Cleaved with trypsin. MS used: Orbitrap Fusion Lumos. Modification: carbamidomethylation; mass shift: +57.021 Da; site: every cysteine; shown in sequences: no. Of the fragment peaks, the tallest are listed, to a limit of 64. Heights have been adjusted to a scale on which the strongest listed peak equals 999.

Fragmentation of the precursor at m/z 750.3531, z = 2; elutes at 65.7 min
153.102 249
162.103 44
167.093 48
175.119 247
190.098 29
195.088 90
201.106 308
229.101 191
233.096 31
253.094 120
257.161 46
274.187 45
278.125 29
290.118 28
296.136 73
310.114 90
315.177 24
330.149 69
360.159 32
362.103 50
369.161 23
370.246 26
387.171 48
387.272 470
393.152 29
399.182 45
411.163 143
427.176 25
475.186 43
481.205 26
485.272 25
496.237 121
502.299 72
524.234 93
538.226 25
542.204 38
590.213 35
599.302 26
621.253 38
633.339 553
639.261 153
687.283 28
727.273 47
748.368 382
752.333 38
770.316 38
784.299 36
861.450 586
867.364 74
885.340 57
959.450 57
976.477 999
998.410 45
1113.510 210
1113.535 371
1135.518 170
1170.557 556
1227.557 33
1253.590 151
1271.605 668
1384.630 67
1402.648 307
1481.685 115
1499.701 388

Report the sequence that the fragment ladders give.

The precursor is at m/z 750.3531, its charge is 2+, and its neutral mass is 1498.692 Da.

Take water plus a proton (19.018) as the start and read the y series from the C-terminus:
y1 175.119: +156.101 = R
y2 274.187: +99.068 = V
y3 387.272: +113.085 = L/I
y4 502.299: +115.027 = D
y5 633.339: +131.040 = M
y6 748.368: +115.029 = D
y7 861.450: +113.082 = L/I
y8 976.477: +115.027 = D
y9 1113.535: +137.058 = H
y10 1170.557: +57.022 = G
y11 1271.605: +101.048 = T
y12 1402.648: +131.043 = M
Gap between the last y ion and the whole peptide (MH+): 97.05 = P

b series, reading in from the N-terminus, initial value a proton (1.007):
b2 229.101: +228.094 = a gap, perhaps D + L/I, or E + V, or M + P, or N + N
b3 330.149: +101.048 = T
b4 387.171: +57.022 = G
b5 524.234: +137.063 = H
b6 639.261: +115.027 = D
b7 752.333: +113.072 = L/I
b8 867.364: +115.031 = D
b9 998.410: +131.046 = M

The peptide assignment is PMTGHDIDMDLVR, for which the calculated mass is 1498.691 Da. These steps cannot tell L from I.

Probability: 0.99
Identified fragments:
* 167.093 = GH-28 internal
* 175.119 = y1
* 195.088 = GH internal
* 201.106 = a2
* 229.101 = b2
* 233.096 = MT internal
* 253.094 = HD internal
* 257.161 = y2-17
* 274.187 = y2
* 278.125 = TGH-18 internal
* 290.118 = MTG internal
* 296.136 = TGH internal
* 310.114 = GHD internal
* 330.149 = b3
* 360.159 = IDM internal
* 362.103 = DMD internal
* 369.161 = b4-18
* 370.246 = y3-17
* 387.171 = b4
* 387.272 = y3
* 411.163 = TGHD internal
* 427.176 = MTGH internal
* 475.186 = DIDM internal
* 481.205 = HDID internal
* 485.272 = y4-17
* 496.237 = a5
* 502.299 = y4
* 524.234 = b5
* 621.253 = b6-18
* 633.339 = y5
* 639.261 = b6
* 748.368 = y6
* 752.333 = b7
* 861.450 = y7
* 867.364 = b8
* 959.450 = y8-17
* 976.477 = y8
* 998.410 = b9
* 1113.535 = y9
* 1170.557 = y10
* 1253.590 = y11-18
* 1271.605 = y11
* 1384.630 = y12-18
* 1402.648 = y12
* 1499.701 = prec